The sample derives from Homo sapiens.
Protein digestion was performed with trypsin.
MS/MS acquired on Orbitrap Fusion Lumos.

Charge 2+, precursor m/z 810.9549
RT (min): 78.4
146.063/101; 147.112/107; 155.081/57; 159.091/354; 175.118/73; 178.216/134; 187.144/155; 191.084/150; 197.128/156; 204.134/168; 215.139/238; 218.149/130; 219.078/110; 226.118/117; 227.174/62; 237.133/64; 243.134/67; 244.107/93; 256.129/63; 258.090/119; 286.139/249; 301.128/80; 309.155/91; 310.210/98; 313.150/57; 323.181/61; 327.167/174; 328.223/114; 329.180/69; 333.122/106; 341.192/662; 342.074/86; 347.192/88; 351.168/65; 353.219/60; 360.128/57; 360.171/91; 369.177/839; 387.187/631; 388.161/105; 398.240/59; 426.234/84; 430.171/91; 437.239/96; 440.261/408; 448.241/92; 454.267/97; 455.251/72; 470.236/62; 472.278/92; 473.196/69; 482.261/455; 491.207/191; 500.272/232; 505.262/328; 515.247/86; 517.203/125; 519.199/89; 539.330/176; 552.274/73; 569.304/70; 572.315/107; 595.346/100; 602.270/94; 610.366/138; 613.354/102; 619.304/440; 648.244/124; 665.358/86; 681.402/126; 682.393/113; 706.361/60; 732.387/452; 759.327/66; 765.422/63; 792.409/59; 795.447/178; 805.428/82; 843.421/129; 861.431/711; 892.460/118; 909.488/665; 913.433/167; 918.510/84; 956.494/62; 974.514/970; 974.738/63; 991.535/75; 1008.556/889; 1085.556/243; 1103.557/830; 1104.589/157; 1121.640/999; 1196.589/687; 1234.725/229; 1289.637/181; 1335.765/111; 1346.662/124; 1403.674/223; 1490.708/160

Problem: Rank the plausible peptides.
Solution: GDITILVNNAAVVHGK [very high]

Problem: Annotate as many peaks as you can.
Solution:
ion	m/z
y1	147.112
y2	204.134
b3	286.139
int. ITI-H2O	310.210
y3-H2O	323.181
int. ITI	328.223
y3	341.192
b4-H2O	369.177
b4	387.187
y4	440.261
y9++	455.251
a5	472.278
b5-H2O	482.261
b5	500.272
y5	539.330
b6-H2O	595.346
y6	610.366
b6	613.354
y7	681.402
y8	795.447
y9-NH3	892.460
y9	909.488
y10-NH3	991.535
y10	1008.556
y11	1121.640
y12	1234.725
y13	1335.765

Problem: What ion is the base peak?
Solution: At m/z 1121.640 the ion is y11, which denotes the last 11 residues (LVNNAAVVHGK), charge 1+.